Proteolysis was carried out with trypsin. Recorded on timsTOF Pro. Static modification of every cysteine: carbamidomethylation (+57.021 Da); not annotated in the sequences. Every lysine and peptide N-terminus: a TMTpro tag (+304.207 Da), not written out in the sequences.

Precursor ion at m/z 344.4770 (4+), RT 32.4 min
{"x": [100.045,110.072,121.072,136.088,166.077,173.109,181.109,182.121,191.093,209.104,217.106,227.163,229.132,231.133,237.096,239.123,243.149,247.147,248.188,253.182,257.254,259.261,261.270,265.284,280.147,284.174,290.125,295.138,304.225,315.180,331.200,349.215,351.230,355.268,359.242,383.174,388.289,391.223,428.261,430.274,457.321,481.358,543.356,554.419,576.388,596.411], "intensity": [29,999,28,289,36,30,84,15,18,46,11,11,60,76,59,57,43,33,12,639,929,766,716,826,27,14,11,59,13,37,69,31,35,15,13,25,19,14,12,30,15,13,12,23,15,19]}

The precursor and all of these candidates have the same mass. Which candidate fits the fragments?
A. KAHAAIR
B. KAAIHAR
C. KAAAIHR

A: KAHAAIR.

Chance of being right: 95%
Interpreted peaks:
* 110.072 = H immonium
* 284.174 = y5^2+
* 359.242 = y3
* 430.274 = y4